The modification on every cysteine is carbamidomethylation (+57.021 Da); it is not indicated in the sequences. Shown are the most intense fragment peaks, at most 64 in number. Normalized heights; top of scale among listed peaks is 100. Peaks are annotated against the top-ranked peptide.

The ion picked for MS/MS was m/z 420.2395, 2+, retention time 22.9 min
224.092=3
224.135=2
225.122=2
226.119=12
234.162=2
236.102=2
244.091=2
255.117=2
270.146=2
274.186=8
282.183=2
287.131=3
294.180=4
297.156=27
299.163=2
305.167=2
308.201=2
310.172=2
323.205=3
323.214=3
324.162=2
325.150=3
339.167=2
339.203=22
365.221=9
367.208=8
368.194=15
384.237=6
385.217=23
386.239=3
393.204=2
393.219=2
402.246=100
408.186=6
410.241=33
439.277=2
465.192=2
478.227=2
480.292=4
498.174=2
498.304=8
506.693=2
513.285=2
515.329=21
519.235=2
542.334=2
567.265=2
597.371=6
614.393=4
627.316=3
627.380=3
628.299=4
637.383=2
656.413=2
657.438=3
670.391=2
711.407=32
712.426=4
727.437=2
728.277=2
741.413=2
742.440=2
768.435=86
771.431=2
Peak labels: 274.19: y2 +VR; 402.25: y3 +Q; 515.33: y4 +I; 614.39: y5 +V; 711.41: y6 +D[Dehydrated]; 768.44: y7 +G; 325.15: b4; 384.24: y3-H2O; 385.22: y3-NH3; 498.30: y4-NH3; 597.37: y5-NH3; 297.16: a4
Candidate: AGD[Dehydrated]VIQVR [90%]
Formula: C36H62N12O11 | Calculated monoisotopic mass: 838.4661 Da | Error: -2.0 ppm | Intensity explained: 61% | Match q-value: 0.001 | Protein: Small ribosomal subunit protein uS4 (rpsD, B8H053) | Protein positions: 137-144 | Taxon: Caulobacter vibrioides | Neutral mass: 838.464 Da | Stretches of unproven order: V7-R8

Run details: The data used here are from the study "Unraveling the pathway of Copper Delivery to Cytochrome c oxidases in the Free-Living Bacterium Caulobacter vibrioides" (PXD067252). The sample analysed here came from Caulobacter vibrioides NA1000. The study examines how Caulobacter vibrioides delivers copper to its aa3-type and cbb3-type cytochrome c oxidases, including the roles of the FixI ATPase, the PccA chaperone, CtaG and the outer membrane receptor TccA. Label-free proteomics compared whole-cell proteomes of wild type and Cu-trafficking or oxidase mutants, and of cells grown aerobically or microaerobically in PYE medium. The sample: strain: NA1000; material: whole cells. Cleavage enzyme: trypsin. Recorded on timsTOF Pro.